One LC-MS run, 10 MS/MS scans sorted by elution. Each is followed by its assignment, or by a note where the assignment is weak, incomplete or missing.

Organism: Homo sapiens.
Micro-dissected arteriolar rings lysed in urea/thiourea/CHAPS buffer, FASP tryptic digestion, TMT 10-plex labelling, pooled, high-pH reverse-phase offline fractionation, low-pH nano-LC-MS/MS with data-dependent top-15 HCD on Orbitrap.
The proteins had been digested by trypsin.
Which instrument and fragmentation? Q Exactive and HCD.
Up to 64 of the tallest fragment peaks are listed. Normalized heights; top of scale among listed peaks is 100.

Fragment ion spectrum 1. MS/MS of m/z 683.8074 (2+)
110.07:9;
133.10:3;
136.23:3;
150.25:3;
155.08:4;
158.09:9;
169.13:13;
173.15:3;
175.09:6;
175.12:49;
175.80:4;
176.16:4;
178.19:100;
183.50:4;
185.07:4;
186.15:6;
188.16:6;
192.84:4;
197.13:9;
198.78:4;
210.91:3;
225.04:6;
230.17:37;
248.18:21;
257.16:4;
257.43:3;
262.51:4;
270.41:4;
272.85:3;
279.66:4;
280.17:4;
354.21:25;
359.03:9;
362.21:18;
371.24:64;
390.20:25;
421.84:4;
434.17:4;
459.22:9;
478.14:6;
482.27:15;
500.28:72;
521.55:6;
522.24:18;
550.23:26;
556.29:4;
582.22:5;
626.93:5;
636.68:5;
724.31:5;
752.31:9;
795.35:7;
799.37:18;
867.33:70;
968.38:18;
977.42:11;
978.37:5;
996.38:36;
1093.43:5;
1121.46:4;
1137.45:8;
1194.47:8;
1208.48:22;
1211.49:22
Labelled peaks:
ion	m/z
y1-NH3+	158.09
int(PV-CO)	169.13
y1+	175.12
int(PV)	197.13
intact tag	230.17
y2-NH3+	257.16
y3-NH3+	354.21
a1+	362.21
y3+	371.24
b1+	390.20
int(C[Carbamidomethyl]W[Oxidation]D)	478.14
y4-H2O+	482.27
y4+	500.28
a2+	522.24
b2+	550.23
a3+	724.31
b3+	752.31
y6-H2O+	799.37
b4+	867.33
a5+	968.38
y7+	977.42
b5-H2O+	978.37
b5+	996.38
b6+	1093.43
Possible peptides:
1) [TMT6plex]-C[Carbamidomethyl]C[Carbamidomethyl]W[Oxidation]DEPVR	90%
Mods: a TMT 6/10/11-plex tag on the N-terminus, carbamidomethylation on C1, carbamidomethylation on C2 and oxidation on W3 | Theoretical neutral mass: 1365.6008 Da | Intensity explained: 63%

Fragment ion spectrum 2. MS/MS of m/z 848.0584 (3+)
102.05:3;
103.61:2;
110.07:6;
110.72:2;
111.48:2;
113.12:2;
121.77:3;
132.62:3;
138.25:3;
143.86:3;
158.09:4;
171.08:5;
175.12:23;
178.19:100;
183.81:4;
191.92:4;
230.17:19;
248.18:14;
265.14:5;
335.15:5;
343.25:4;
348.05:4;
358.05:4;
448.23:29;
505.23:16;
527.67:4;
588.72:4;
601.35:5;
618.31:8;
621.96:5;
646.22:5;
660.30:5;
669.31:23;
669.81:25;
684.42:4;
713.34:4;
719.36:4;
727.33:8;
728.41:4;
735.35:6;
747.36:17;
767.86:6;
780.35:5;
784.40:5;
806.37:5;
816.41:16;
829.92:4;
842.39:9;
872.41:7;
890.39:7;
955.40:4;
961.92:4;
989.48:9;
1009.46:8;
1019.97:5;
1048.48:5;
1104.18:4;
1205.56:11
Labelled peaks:
ion	m/z
immonium E	102.05
immonium H	110.07
y1-NH3+	158.09
y1+	175.12
intact tag	230.17
y2+	335.15
y3+	448.23
b2+	505.23
b3+	618.31
y11-H2O++	660.30
y11++	669.31
y11++ isotope	669.81
a4+	719.36
y6+	735.35
b4+	747.36
precursor-NH3+++	842.39
y7+	872.41
b6+	989.48
y8+	1009.46
b8+	1205.56
Possible peptides:
1) [TMT6plex]-C[Carbamidomethyl]DLELETN[Deamidated]GRDHHTADLC[Carbamidomethyl]R	90%
Mods: a TMT 6/10/11-plex tag on the N-terminus, carbamidomethylation on C1, deamidation on N8 and carbamidomethylation on C18 | Theoretical neutral mass: 2541.1539 Da | Intensity explained: 46%

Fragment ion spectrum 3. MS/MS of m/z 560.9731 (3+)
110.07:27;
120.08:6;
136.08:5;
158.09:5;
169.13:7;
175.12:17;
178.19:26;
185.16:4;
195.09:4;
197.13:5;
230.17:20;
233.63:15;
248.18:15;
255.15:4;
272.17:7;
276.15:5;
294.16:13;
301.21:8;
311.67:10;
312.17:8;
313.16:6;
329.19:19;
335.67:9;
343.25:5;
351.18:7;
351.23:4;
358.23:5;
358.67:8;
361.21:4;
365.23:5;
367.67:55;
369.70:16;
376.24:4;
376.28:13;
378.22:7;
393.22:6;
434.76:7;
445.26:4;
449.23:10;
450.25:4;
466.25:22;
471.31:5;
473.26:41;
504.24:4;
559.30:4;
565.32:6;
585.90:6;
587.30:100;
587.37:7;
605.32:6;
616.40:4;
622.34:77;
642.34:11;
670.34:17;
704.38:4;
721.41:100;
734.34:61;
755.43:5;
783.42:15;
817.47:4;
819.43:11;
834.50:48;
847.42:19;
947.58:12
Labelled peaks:
ion	m/z
immonium H	110.07
y1-NH3+	158.09
y1+	175.12
int(HG)	195.09
intact tag	230.17
y4++	233.63
y2-NH3+	255.15
y2+	272.17
int(GVH)	294.16
b1+	301.21
y6++	311.67
y3-NH3+	312.17
y3+	329.19
int(GVHG)	351.18
b2+	358.23
y7++	361.21
int(VGVH)	393.22
a3+	445.26
y4-NH3+	449.23
y4+	466.25
b3+	473.26
a4+	559.30
y5+	565.32
b4+	587.30
y6-NH3+	605.32
y6+	622.34
b5-CH4SO+	670.34
y7-NH3+	704.38
y7+	721.41
b5+	734.34
b6-CH4SO+	783.42
y8-NH3+	817.47
a6+	819.43
y8+	834.50
b6+	847.42
y9+	947.58
Possible peptides:
1) [TMT6plex]-AGN[Deamidated]NM[Oxidation]LLVGVHGPR	99%
Mods: a TMT 6/10/11-plex tag on the N-terminus, deamidation on N3 and oxidation on M5 | Theoretical neutral mass: 1679.8980 Da | Intensity explained: 74%

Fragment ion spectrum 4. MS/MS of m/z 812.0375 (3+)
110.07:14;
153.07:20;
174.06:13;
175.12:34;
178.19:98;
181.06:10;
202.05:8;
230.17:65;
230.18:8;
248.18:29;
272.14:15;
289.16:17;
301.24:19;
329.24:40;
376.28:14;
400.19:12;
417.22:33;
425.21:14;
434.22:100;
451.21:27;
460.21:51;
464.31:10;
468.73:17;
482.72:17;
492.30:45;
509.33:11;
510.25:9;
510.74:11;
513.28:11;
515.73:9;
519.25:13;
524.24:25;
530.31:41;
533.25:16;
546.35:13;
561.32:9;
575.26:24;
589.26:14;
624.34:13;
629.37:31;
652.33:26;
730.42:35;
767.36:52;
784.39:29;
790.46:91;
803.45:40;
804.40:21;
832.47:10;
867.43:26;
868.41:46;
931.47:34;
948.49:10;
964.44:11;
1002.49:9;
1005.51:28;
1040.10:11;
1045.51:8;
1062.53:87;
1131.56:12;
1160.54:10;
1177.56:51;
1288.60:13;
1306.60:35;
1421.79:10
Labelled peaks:
ion	m/z
y1+	175.12
intact tag	230.17
y2-NH3+	272.14
y2+	289.16
a1+	301.24
b1+	329.24
y3-NH3+	400.19
y3+	417.22
a2+	464.31
b2+	492.30
y4-NH3+	513.28
y4+	530.31
a3+	624.34
y5+	629.37
b3+	652.33
y6+	730.42
b4+	767.36
y7-NH3+	931.47
y7+	948.49
b6-CH4SO+	964.44
y8+	1005.51
y9-NH3+	1045.51
y9+	1062.53
y11-NH3+	1288.60
Possible peptides:
1) [TMT6plex]-VYC[Carbamidomethyl]DM[Oxidation]NTENGGW[Dioxidation]TVIQNR	90%
Mods: a TMT 6/10/11-plex tag on the N-terminus, carbamidomethylation on C3, oxidation on M5 and dioxidation on W12 | Theoretical neutral mass: 2433.0892 Da | Intensity explained: 41%

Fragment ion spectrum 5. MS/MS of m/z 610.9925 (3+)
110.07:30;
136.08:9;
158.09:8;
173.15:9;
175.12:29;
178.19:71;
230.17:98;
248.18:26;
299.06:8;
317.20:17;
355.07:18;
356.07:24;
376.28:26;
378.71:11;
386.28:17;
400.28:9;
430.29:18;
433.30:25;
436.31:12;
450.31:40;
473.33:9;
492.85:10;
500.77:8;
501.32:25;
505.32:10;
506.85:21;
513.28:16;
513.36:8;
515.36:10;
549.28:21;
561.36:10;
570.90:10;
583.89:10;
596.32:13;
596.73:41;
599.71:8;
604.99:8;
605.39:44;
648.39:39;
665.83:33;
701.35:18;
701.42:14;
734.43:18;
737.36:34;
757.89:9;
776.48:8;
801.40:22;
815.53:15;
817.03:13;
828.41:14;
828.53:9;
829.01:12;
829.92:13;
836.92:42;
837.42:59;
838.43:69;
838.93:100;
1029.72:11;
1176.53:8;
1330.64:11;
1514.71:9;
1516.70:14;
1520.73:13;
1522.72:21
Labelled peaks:
ion	m/z
immonium Y	136.08
intact tag	230.17
b1+	317.20
y1+	376.28
b2+	430.29
a3+	473.33
b3+	501.32
y2+	505.32
precursor-H2O+++	604.99
y9++	665.83
y10++	701.35
y4+	734.43
y11++	757.89
y9+	1330.64
Possible peptides:
1) [TMT6plex]-SLAPYAQDTQEK[TMT6plex] with a sodium ion in place of a proton (+21.982 Da); the site is not settled	40%

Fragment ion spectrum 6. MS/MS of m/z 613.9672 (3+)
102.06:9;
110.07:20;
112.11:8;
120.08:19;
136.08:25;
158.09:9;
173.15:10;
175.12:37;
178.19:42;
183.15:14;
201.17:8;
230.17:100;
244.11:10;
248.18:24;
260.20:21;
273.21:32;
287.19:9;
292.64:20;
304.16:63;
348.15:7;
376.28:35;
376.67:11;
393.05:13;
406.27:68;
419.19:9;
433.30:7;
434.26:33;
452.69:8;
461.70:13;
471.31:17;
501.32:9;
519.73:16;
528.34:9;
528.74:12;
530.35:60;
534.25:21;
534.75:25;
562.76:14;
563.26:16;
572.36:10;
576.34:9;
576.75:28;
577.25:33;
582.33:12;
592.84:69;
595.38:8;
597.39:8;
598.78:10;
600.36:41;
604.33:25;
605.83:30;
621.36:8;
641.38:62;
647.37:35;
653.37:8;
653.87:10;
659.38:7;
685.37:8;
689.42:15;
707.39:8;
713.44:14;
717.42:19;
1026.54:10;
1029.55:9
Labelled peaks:
ion	m/z
immonium E	102.06
immonium Y	136.08
y1-NH3+	158.09
y1+	175.12
intact tag	230.17
y2+	304.16
y3+	419.19
b2+	471.31
a3+	572.36
b3+	600.36
b4+	713.44
Possible peptides:
1) [TMT6plex]-LQELEGTYEEN[Deamidated]ER	99%
Mods: a TMT 6/10/11-plex tag on the N-terminus and deamidation on N11 | Theoretical neutral mass: 1838.8737 Da | Intensity explained: 24%

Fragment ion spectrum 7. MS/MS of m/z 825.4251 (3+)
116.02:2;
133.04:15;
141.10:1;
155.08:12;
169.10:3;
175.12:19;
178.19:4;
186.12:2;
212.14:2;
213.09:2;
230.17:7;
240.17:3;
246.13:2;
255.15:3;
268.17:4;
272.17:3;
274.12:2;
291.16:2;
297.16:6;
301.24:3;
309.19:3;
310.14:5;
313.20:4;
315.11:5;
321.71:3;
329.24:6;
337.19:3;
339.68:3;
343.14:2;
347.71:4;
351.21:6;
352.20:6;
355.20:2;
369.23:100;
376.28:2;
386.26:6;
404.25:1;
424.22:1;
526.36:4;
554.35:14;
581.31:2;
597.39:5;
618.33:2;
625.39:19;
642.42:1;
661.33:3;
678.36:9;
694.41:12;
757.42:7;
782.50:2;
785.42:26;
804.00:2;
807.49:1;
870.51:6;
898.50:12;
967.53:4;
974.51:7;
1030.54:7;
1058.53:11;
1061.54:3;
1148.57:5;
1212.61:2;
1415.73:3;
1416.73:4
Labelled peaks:
ion	m/z
immonium C(cam)	133.04
int(PA-CO)	141.10
int(GP)	155.08
int(PA)	169.10
y1+	175.12
int(PD)	213.09
intact tag	230.17
int(C[Carbamidomethyl]L-CO)	246.13
y2-NH3+	255.15
int(PGL)	268.17
y2+	272.17
int(C[Carbamidomethyl]L)	274.12
y5++	291.16
int(PAQ)	297.16
a1+	301.24
int(PPD)	310.14
int(C[Carbamidomethyl]PG)	315.11
b1+	329.24
y6++	339.68
y3-H2O+	351.21
y3-NH3+	352.20
int(PGLS)	355.20
y3+	369.23
b2+	386.26
a4+	526.36
b4+	554.35
y5+	581.31
a5+	597.39
b5+	625.39
y6-NH3+	661.33
y6+	678.36
a6+	757.42
b6+	785.42
a7+	870.51
b7+	898.50
y9+	974.51
a8+	1030.54
b8+	1058.53
y10+	1061.54
y11+	1148.57
b10+	1212.61
y14+	1415.73
y14+ isotope	1416.73
Possible peptides:
1) [TMT6plex]-VGPAAC[Carbamidomethyl]LC[Carbamidomethyl]PGLSSPAQPPDPPR as its M+1 isotope	99%
Mods: a TMT 6/10/11-plex tag on the N-terminus, carbamidomethylation on C6 and carbamidomethylation on C8 | Theoretical neutral mass: 2472.2456 Da | Intensity explained: 86%

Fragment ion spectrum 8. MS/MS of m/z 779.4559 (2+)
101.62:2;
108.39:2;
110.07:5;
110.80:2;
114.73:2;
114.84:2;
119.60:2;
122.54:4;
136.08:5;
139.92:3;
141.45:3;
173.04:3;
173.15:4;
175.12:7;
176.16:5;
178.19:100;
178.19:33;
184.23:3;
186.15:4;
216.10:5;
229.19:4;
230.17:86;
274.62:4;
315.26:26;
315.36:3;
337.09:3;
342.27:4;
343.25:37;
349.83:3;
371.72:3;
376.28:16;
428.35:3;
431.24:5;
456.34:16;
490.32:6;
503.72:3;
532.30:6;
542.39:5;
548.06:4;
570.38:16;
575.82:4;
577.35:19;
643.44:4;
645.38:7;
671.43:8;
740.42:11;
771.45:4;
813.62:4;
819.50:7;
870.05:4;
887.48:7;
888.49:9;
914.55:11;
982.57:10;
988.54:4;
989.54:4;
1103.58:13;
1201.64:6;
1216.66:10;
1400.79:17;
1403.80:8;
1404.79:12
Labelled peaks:
ion	m/z
immonium Y	136.08
intact tag	230.17
a1+	315.26
b1+	343.25
y1+	376.28
a2+	428.35
b2+	456.34
y2+	490.32
a3+	542.39
b3+	570.38
y3+	577.35
a4+	643.44
b4+	671.43
y4+	740.42
y5+	887.48
y6+	988.54
y6+ isotope	989.54
Possible peptides:
1) [TMT6plex]-IINTFYSNK[TMT6plex]	99%
Mods: a TMT 6/10/11-plex tag on the N-terminus and a TMT 6/10/11-plex tag on K9 | Theoretical neutral mass: 1556.8968 Da | Intensity explained: 43% | Termini: one end was not made by the enzyme

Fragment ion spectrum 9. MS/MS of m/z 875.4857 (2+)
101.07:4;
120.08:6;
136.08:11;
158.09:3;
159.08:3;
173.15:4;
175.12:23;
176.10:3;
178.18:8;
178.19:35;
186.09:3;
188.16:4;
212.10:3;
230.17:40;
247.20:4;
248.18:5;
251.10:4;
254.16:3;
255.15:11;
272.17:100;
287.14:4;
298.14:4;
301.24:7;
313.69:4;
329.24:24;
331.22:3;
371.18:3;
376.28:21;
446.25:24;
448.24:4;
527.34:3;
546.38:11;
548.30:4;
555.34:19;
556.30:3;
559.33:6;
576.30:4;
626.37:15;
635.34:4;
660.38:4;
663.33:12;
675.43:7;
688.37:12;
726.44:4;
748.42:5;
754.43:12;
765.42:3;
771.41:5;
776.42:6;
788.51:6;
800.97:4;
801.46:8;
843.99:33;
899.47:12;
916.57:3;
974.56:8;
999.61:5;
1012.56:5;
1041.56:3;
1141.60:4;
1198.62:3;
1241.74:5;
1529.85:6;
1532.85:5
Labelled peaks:
ion	m/z
immonium Q	101.07
intact tag	230.17
y1+	376.28
b1+	448.24
a2+	548.30
b2+	576.30
a3+	635.34
b3+	663.33
a4+	748.42
b4+	776.42
y6+	974.56
Possible peptides:
1) [TMT6plex]-W[Dioxidation]QSIPLC[Carbamidomethyl]VEK[TMT6plex]	40%

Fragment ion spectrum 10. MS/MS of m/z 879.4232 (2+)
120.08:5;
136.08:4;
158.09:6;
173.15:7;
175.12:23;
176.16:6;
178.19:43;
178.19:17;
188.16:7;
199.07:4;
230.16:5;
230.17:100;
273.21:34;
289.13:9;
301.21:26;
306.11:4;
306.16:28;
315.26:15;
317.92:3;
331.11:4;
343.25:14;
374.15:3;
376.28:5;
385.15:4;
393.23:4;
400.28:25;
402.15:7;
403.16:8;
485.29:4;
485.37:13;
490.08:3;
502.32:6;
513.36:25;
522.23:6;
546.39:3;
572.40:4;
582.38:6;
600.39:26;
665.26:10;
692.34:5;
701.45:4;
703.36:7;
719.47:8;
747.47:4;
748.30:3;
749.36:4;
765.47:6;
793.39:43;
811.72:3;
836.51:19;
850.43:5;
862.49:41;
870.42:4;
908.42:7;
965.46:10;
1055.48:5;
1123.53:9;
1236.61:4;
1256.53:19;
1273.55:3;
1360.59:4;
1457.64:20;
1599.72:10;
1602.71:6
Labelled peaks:
ion	m/z
immonium F	120.08
y1-NH3+	158.09
y1+	175.12
intact tag	230.17
a1+	273.21
y2-NH3+	289.13
b1+	301.21
y2+	306.16
int(PSW[Dioxidation]-H2O)	385.15
int(PSW[Dioxidation])	403.16
b3+	485.29
y4+	522.23
int(PSW[Dioxidation]FD)	665.26
y6+	692.34
b4+	703.36
y7+	793.39
b5+	850.43
precursor-H2O++	870.42
y8+	908.42
b6+	965.46
y9+	1055.48
b8+	1123.53
b9+	1236.61
y10-NH3+	1256.53
y10+	1273.55
y11+	1360.59
y12+	1457.64
Possible peptides:
1) [TMT6plex]-APSW[Dioxidation]FDTGLSEMR	90%
Mods: a TMT 6/10/11-plex tag on the N-terminus and dioxidation on W4 | Theoretical neutral mass: 1756.8293 Da | Intensity explained: 52%